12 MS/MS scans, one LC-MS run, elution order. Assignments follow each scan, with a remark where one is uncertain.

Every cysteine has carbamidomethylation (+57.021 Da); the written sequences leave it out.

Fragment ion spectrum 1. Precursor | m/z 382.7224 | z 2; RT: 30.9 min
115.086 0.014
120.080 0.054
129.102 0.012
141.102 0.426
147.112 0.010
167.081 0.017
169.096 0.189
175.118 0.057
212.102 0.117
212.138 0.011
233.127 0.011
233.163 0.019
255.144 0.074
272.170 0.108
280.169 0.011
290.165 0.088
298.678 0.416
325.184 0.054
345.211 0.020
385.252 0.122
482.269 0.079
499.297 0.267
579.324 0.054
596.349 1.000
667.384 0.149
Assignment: PAPNLPR
How sure: secure, 99%
Chemical formula: C34H57N11O9
Precursor mass error: -5.0 ppm
Matched intensity: 95%
Ions assigned:
115.086 0.014 "?"
120.080 0.054 "?"
129.102 0.012 "?"
141.102 0.426 "a2"
147.112 0.010 "?"
167.081 0.017 "?"
169.096 0.189 "b2"
175.118 0.057 "y1"
212.102 0.117 "internal-PN"
212.138 0.011 "?"
233.127 0.011 "?"
233.163 0.019 "?"
255.144 0.074 "y2-NH3"
272.170 0.108 "y2"
280.169 0.011 "?"
290.165 0.088 "y5-NH3++"
298.678 0.416 "y5++"
325.184 0.054 "internal-PNL"
345.211 0.020 "?"
385.252 0.122 "y3"
482.269 0.079 "y4-NH3"
499.297 0.267 "y4"
579.324 0.054 "y5-NH3"
596.349 1.000 "y5"
667.384 0.149 "y6"

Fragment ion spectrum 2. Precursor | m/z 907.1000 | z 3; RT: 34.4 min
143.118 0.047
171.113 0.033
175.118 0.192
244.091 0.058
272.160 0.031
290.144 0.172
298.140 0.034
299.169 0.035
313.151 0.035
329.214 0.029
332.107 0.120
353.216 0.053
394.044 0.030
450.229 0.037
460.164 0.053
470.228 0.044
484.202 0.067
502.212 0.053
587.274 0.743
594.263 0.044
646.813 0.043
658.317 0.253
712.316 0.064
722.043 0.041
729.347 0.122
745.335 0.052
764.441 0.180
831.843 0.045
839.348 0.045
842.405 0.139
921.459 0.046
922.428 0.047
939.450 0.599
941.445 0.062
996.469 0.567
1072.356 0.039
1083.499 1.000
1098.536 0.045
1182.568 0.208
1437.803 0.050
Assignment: NKNVM(ox)SAFGLTDDQVSGPPSAPAEDR
How sure: probable, 90%
Chemical formula: C113H179N33O43S
Precursor mass error: +8.3 ppm
Matched intensity: 77%
Ions assigned:
143.118 0.047 "internal-GL-CO"
171.113 0.033 "internal-GL"
175.118 0.192 "y1"
244.091 0.058 "internal-DQ"
272.160 0.031 "internal-GLT"
290.144 0.172 "y2"
298.140 0.034 "internal-PAE"
299.169 0.035 "?"
313.151 0.035 "?"
329.214 0.029 "?"
332.107 0.120 "internal-TDD"
353.216 0.053 "?"
394.044 0.030 "?"
450.229 0.037 "internal-PPSAP"
460.164 0.053 "internal-TDDQ"
470.228 0.044 "y9++"
484.202 0.067 "?"
502.212 0.053 "?"
587.274 0.743 "y5"
594.263 0.044 "?"
646.813 0.043 "y13-H2O++"
658.317 0.253 "y6"
712.316 0.064 "?"
722.043 0.041 "?"
729.347 0.122 "?"
745.335 0.052 "?"
764.441 0.180 "?"
831.843 0.045 "?"
839.348 0.045 "?"
842.405 0.139 "?"
921.459 0.046 "?"
922.428 0.047 "y9-NH3"
939.450 0.599 "y9"
941.445 0.062 "?"
996.469 0.567 "y10"
1072.356 0.039 "?"
1083.499 1.000 "y11"
1098.536 0.045 "?"
1182.568 0.208 "y12"
1437.803 0.050 "?"

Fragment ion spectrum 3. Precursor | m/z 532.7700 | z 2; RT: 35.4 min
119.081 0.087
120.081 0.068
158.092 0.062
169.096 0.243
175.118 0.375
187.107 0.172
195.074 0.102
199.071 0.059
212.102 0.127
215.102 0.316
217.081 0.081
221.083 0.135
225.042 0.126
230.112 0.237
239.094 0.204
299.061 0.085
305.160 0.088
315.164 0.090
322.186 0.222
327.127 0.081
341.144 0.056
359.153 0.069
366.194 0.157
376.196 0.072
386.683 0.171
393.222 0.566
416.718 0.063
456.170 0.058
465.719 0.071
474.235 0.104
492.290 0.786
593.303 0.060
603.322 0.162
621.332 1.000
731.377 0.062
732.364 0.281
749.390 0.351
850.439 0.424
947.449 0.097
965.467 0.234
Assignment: VDTQEVAFR
How sure: secure, 99%
Chemical formula: C46H73N13O16
Precursor mass error: -4.1 ppm
Matched intensity: 81%
Ions assigned:
119.081 0.087 "?"
120.081 0.068 "imm F"
158.092 0.062 "y1-NH3"
169.096 0.243 "?"
175.118 0.375 "y1"
187.107 0.172 "a2"
195.074 0.102 "?"
199.071 0.059 "internal-DT-H2O"
212.102 0.127 "internal-TQ-H2O"
215.102 0.316 "b2"
217.081 0.081 "internal-DT"
221.083 0.135 "?"
225.042 0.126 "?"
230.112 0.237 "internal-TQ"
239.094 0.204 "?"
299.061 0.085 "?"
305.160 0.088 "y2-NH3"
315.164 0.090 "?"
322.186 0.222 "y2"
327.127 0.081 "?"
341.144 0.056 "internal-TQE-H2O"
359.153 0.069 "internal-TQE"
366.194 0.157 "y6-H2O++"
376.196 0.072 "y3-NH3"
386.683 0.171 "?"
393.222 0.566 "y3"
416.718 0.063 "y7-H2O++"
456.170 0.058 "?"
465.719 0.071 "?"
474.235 0.104 "y8-H2O++"
492.290 0.786 "y4"
593.303 0.060 "?"
603.322 0.162 "y5-H2O"
621.332 1.000 "y5"
731.377 0.062 "y6-H2O"
732.364 0.281 "y6-NH3"
749.390 0.351 "y6"
850.439 0.424 "y7"
947.449 0.097 "y8-H2O"
965.467 0.234 "y8"

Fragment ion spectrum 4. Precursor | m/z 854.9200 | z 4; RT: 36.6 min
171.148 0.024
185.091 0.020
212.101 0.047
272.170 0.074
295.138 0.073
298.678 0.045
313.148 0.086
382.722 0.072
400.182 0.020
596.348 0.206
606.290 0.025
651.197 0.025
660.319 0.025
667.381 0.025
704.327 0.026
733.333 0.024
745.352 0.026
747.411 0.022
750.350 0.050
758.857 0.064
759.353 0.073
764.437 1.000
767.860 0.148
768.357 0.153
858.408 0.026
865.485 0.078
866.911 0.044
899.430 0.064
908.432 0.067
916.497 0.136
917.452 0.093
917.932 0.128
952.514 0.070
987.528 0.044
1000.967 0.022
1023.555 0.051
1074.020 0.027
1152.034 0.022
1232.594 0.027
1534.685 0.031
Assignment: RM(ox)GRVPRNHDSSQPTTPSQSSAASTPAPNLPR
How sure: uncertain, 60%
Ions assigned:
171.148 0.024 "?"
185.091 0.020 "internal-PS"
212.101 0.047 "internal-PN"
272.170 0.074 "y2"
295.138 0.073 "internal-SQP-H2O"
298.678 0.045 "y5++"
313.148 0.086 "internal-SQP"
382.722 0.072 "y7++"
400.182 0.020 "internal-SSQP"
596.348 0.206 "y5"
606.290 0.025 "?"
651.197 0.025 "?"
660.319 0.025 "?"
667.381 0.025 "y6"
704.327 0.026 "?"
733.333 0.024 "?"
745.352 0.026 "?"
747.411 0.022 "y7-NH3"
750.350 0.050 "?"
758.857 0.064 "?"
759.353 0.073 "?"
764.437 1.000 "y7"
767.860 0.148 "?"
768.357 0.153 "?"
858.408 0.026 "?"
865.485 0.078 "y8"
866.911 0.044 "?"
899.430 0.064 "?"
908.432 0.067 "?"
916.497 0.136 "?"
917.452 0.093 "?"
917.932 0.128 "?"
952.514 0.070 "y9"
987.528 0.044 "?"
1000.967 0.022 "?"
1023.555 0.051 "y10"
1074.020 0.027 "?"
1152.034 0.022 "?"
1232.594 0.027 "?"
1534.685 0.031 "?"

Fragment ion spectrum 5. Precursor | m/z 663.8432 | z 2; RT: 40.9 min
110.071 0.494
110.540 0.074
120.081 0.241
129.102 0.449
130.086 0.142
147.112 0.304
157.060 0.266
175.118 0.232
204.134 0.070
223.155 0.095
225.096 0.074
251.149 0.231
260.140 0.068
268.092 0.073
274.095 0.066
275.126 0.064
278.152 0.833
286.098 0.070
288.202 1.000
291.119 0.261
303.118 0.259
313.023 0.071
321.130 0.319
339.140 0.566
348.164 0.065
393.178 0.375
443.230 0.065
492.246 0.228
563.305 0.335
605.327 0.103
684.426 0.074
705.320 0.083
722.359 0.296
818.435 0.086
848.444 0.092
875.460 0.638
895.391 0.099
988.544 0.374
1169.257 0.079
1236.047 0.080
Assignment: NSHLGNVLVDMK
How sure: secure, 99%
Chemical formula: C56H95N17O18S
Precursor mass error: -3.3 ppm
Matched intensity: 64%
Ions assigned:
110.071 0.494 "imm H"
110.540 0.074 "?"
120.081 0.241 "?"
129.102 0.449 "y1-H2O"
130.086 0.142 "y1-NH3"
147.112 0.304 "y1"
157.060 0.266 "?"
175.118 0.232 "?"
204.134 0.070 "?"
223.155 0.095 "internal-HL-CO"
225.096 0.074 "internal-SH"
251.149 0.231 "internal-HL"
260.140 0.068 "y2-H2O"
268.092 0.073 "?"
274.095 0.066 "?"
275.126 0.064 "?"
278.152 0.833 "y2"
286.098 0.070 "?"
288.202 1.000 "?"
291.119 0.261 "?"
303.118 0.259 "?"
313.023 0.071 "?"
321.130 0.319 "b3-H2O"
339.140 0.566 "b3"
348.164 0.065 "?"
393.178 0.375 "y3"
443.230 0.065 "?"
492.246 0.228 "y4"
563.305 0.335 "y10++"
605.327 0.103 "y5"
684.426 0.074 "?"
705.320 0.083 "?"
722.359 0.296 "b7"
818.435 0.086 "y7"
848.444 0.092 "?"
875.460 0.638 "y8"
895.391 0.099 "?"
988.544 0.374 "y9"
1169.257 0.079 "?"
1236.047 0.080 "?"

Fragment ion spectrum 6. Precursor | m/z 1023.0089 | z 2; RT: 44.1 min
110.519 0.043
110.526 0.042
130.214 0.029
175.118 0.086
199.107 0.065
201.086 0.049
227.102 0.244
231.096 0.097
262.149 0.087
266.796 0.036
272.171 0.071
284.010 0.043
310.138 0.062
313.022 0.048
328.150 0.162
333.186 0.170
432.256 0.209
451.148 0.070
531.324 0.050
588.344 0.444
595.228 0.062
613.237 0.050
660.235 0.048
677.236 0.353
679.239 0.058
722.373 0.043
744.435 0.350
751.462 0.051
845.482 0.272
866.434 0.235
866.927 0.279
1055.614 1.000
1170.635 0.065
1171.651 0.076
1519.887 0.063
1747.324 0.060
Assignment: EALPETSM(ox)DPITGVGVVASR
How sure: secure, 99%
Chemical formula: C86H145N23O32S
Precursor mass error: -5.6 ppm
Matched intensity: 72%
Ions assigned:
110.519 0.043 "?"
110.526 0.042 "?"
130.214 0.029 "?"
175.118 0.086 "y1"
199.107 0.065 "internal-PE-CO"
201.086 0.049 "b2"
227.102 0.244 "internal-PE"
231.096 0.097 "internal-ET"
262.149 0.087 "y2"
266.796 0.036 "?"
272.171 0.071 "?"
284.010 0.043 "?"
310.138 0.062 "internal-PET-H2O"
313.022 0.048 "?"
328.150 0.162 "internal-PET"
333.186 0.170 "y3"
432.256 0.209 "y4"
451.148 0.070 "internal-TSM(ox)D"
531.324 0.050 "y5"
588.344 0.444 "y6"
595.228 0.062 "?"
613.237 0.050 "?"
660.235 0.048 "?"
677.236 0.353 "?"
679.239 0.058 "?"
722.373 0.043 "?"
744.435 0.350 "y8"
751.462 0.051 "?"
845.482 0.272 "y9"
866.434 0.235 "y17++"
866.927 0.279 "?"
1055.614 1.000 "y11"
1170.635 0.065 "y12"
1171.651 0.076 "?"
1519.887 0.063 "?"
1747.324 0.060 "?"

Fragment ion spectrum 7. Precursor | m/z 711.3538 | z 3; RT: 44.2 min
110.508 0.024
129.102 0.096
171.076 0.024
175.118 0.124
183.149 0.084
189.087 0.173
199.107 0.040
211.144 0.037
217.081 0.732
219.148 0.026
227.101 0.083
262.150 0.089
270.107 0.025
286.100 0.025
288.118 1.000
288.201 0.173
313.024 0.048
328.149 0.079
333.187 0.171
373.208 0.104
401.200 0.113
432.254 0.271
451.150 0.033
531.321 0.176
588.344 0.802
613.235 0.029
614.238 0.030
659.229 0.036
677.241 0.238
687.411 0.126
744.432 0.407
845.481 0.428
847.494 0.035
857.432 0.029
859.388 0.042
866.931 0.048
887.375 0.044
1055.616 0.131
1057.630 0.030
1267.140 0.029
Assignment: SEALPETSM(ox)DPITGVGVVASR
How sure: secure, 99%
Chemical formula: C89H150N24O34S
Precursor mass error: -3.3 ppm
Matched intensity: 88%
Ions assigned:
110.508 0.024 "?"
129.102 0.096 "?"
171.076 0.024 "?"
175.118 0.124 "y1"
183.149 0.084 "internal-LP-CO"
189.087 0.173 "a2"
199.107 0.040 "internal-PE-CO"
211.144 0.037 "internal-LP"
217.081 0.732 "b2"
219.148 0.026 "?"
227.101 0.083 "internal-PE"
262.150 0.089 "y2"
270.107 0.025 "b3-H2O"
286.100 0.025 "?"
288.118 1.000 "b3"
288.201 0.173 "?"
313.024 0.048 "?"
328.149 0.079 "internal-PET"
333.187 0.171 "y3"
373.208 0.104 "a4"
401.200 0.113 "b4"
432.254 0.271 "y4"
451.150 0.033 "internal-TSM(ox)D"
531.321 0.176 "y5"
588.344 0.802 "y6"
613.235 0.029 "?"
614.238 0.030 "?"
659.229 0.036 "?"
677.241 0.238 "internal-PETSM(ox)D"
687.411 0.126 "y7"
744.432 0.407 "y8"
845.481 0.428 "y9"
847.494 0.035 "?"
857.432 0.029 "?"
859.388 0.042 "?"
866.931 0.048 "?"
887.375 0.044 "?"
1055.616 0.131 "y11"
1057.630 0.030 "?"
1267.140 0.029 "?"

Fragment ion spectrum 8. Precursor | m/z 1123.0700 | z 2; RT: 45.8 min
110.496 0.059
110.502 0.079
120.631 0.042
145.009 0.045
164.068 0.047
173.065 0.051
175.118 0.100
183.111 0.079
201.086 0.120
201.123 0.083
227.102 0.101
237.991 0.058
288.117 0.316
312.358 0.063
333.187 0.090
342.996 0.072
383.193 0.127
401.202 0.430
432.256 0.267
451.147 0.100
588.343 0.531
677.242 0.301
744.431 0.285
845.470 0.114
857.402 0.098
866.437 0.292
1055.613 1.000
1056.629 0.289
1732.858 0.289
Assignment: LSEALPETSM(ox)DPITGVGVVASR
How sure: probable, 90%
Chemical formula: C95H161N25O35S
Precursor mass error: -2.4 ppm
Matched intensity: 78%
Ions assigned:
110.496 0.059 "?"
110.502 0.079 "?"
120.631 0.042 "?"
145.009 0.045 "?"
164.068 0.047 "?"
173.065 0.051 "?"
175.118 0.100 "y1"
183.111 0.079 "b2-H2O"
201.086 0.120 "internal-EA"
201.123 0.083 "b2"
227.102 0.101 "internal-PE"
237.991 0.058 "?"
288.117 0.316 "internal-SEA"
312.358 0.063 "?"
333.187 0.090 "y3"
342.996 0.072 "?"
383.193 0.127 "b4-H2O"
401.202 0.430 "b4"
432.256 0.267 "y4"
451.147 0.100 "internal-TSM(ox)D"
588.343 0.531 "y6"
677.242 0.301 "internal-PETSM(ox)D"
744.431 0.285 "y8"
845.470 0.114 "y9"
857.402 0.098 "?"
866.437 0.292 "y17++"
1055.613 1.000 "y11"
1056.629 0.289 "?"
1732.858 0.289 "?"

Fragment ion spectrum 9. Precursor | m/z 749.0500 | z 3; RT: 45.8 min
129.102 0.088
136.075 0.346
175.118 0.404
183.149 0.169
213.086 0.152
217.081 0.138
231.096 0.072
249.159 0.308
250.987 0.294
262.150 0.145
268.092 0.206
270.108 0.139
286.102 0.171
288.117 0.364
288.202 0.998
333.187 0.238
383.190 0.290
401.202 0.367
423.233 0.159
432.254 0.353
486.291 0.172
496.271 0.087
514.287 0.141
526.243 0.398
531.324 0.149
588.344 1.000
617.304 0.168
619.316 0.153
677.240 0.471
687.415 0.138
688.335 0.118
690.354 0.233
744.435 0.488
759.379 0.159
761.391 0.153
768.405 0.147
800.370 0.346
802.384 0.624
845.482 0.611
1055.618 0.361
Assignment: LSEALPETSM(ox)DPITGVGVVASR
How sure: secure, 99%
Chemical formula: C95H161N25O35S
Precursor mass error: -1.2 ppm
Matched intensity: 55%
Ions assigned:
129.102 0.088 "?"
136.075 0.346 "?"
175.118 0.404 "y1"
183.149 0.169 "?"
213.086 0.152 "internal-DP"
217.081 0.138 "internal-SE"
231.096 0.072 "internal-ET"
249.159 0.308 "?"
250.987 0.294 "?"
262.150 0.145 "y2"
268.092 0.206 "?"
270.108 0.139 "internal-SEA-H2O"
286.102 0.171 "?"
288.117 0.364 "internal-SEA"
288.202 0.998 "?"
333.187 0.238 "y3"
383.190 0.290 "b4-H2O"
401.202 0.367 "b4"
423.233 0.159 "?"
432.254 0.353 "y4"
486.291 0.172 "a5"
496.271 0.087 "b5-H2O"
514.287 0.141 "b5"
526.243 0.398 "?"
531.324 0.149 "y5"
588.344 1.000 "y6"
617.304 0.168 "?"
619.316 0.153 "?"
677.240 0.471 "internal-PETSM(ox)D"
687.415 0.138 "y7"
688.335 0.118 "?"
690.354 0.233 "?"
744.435 0.488 "y8"
759.379 0.159 "?"
761.391 0.153 "?"
768.405 0.147 "?"
800.370 0.346 "?"
802.384 0.624 "?"
845.482 0.611 "y9"
1055.618 0.361 "y11"

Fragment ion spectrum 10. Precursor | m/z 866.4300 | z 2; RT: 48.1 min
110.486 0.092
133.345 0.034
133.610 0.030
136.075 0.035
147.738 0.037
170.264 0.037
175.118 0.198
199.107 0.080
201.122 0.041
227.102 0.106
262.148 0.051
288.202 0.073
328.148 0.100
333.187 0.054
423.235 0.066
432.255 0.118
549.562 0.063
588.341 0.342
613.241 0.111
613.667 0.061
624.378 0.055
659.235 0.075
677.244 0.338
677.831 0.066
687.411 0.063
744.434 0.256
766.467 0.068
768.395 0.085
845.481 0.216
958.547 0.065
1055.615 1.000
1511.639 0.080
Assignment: PETSM(ox)DPITGVGVVASR
How sure: secure, 99%
Chemical formula: C72H122N20O27S
Precursor mass error: -3.1 ppm
Matched intensity: 76%
Ions assigned:
110.486 0.092 "?"
133.345 0.034 "?"
133.610 0.030 "?"
136.075 0.035 "?"
147.738 0.037 "?"
170.264 0.037 "?"
175.118 0.198 "y1"
199.107 0.080 "a2"
201.122 0.041 "?"
227.102 0.106 "b2"
262.148 0.051 "y2"
288.202 0.073 "?"
328.148 0.100 "b3"
333.187 0.054 "y3"
423.235 0.066 "?"
432.255 0.118 "y4"
549.562 0.063 "?"
588.341 0.342 "y6"
613.241 0.111 "b6-CH4SO"
613.667 0.061 "?"
624.378 0.055 "?"
659.235 0.075 "b6-H2O"
677.244 0.338 "b6"
677.831 0.066 "?"
687.411 0.063 "y7"
744.434 0.256 "y8"
766.467 0.068 "?"
768.395 0.085 "?"
845.481 0.216 "y9"
958.547 0.065 "?"
1055.615 1.000 "y11"
1511.639 0.080 "?"

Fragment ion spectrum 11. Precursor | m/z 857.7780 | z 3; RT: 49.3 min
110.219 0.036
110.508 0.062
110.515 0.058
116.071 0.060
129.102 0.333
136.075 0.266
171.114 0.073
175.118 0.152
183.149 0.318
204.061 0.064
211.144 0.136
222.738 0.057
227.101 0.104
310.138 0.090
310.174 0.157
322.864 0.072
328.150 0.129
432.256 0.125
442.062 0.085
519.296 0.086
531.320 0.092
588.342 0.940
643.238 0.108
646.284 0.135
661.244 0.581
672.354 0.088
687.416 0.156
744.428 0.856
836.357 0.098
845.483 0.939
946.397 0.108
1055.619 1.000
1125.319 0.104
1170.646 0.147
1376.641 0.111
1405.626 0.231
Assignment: VKDLSEALPETSMDPITGVGVVASR
How sure: probable, 90%
Chemical formula: C110H187N29O39S
Precursor mass error: -5.4 ppm
Matched intensity: 69%
Ions assigned:
110.219 0.036 "?"
110.508 0.062 "?"
110.515 0.058 "?"
116.071 0.060 "?"
129.102 0.333 "?"
136.075 0.266 "?"
171.114 0.073 "internal-VA"
175.118 0.152 "y1"
183.149 0.318 "?"
204.061 0.064 "?"
211.144 0.136 "b2-NH3"
222.738 0.057 "?"
227.101 0.104 "internal-PE"
310.138 0.090 "internal-PET-H2O"
310.174 0.157 "?"
322.864 0.072 "?"
328.150 0.129 "internal-PET"
432.256 0.125 "y4"
442.062 0.085 "?"
519.296 0.086 "?"
531.320 0.092 "y5"
588.342 0.940 "y6"
643.238 0.108 "?"
646.284 0.135 "?"
661.244 0.581 "internal-PETSMD"
672.354 0.088 "b6"
687.416 0.156 "y7"
744.428 0.856 "y8"
836.357 0.098 "?"
845.483 0.939 "y9"
946.397 0.108 "?"
1055.619 1.000 "y11"
1125.319 0.104 "?"
1170.646 0.147 "y12"
1376.641 0.111 "?"
1405.626 0.231 "?"

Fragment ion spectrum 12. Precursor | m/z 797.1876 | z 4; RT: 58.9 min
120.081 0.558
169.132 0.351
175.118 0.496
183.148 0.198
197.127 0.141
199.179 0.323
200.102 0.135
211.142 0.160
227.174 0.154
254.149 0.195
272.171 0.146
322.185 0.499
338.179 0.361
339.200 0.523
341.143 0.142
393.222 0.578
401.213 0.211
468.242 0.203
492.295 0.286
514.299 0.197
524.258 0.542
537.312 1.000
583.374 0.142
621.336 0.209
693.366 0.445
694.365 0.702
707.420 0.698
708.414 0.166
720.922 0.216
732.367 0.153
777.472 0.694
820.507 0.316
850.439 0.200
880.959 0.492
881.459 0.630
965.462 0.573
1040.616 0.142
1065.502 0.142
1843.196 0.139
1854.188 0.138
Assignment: KLIDIKDTLPVGFIPIQETVDTQEVAFR
How sure: probable, 90%
Chemical formula: C146H237N35O44
Precursor mass error: -5.4 ppm
Matched intensity: 58%
Ions assigned:
120.081 0.558 "imm F"
169.132 0.351 "b3-H2O++"
175.118 0.496 "y1"
183.148 0.198 "internal-LP-CO"
197.127 0.141 "internal-PV"
199.179 0.323 "internal-LI-CO"
200.102 0.135 "?"
211.142 0.160 "internal-LP"
227.174 0.154 "internal-LI"
254.149 0.195 "internal-PVG"
272.171 0.146 "?"
322.185 0.499 "y2"
338.179 0.361 "?"
339.200 0.523 "internal-PIQ"
341.143 0.142 "?"
393.222 0.578 "y3"
401.213 0.211 "internal-PVGF"
468.242 0.203 "internal-PIQE"
492.295 0.286 "y4"
514.299 0.197 "internal-PVGFI"
524.258 0.542 "y9-NH3++"
537.312 1.000 "?"
583.374 0.142 "b5"
621.336 0.209 "y5"
693.366 0.445 "?"
694.365 0.702 "?"
707.420 0.698 "?"
708.414 0.166 "?"
720.922 0.216 "b13++"
732.367 0.153 "y6-NH3"
777.472 0.694 "b14++"
820.507 0.316 "?"
850.439 0.200 "y7"
880.959 0.492 "?"
881.459 0.630 "?"
965.462 0.573 "y8"
1040.616 0.142 "b9"
1065.502 0.142 "?"
1843.196 0.139 "?"
1854.188 0.138 "?"

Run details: The material is from Homo sapiens. Fragmentation method: HCD.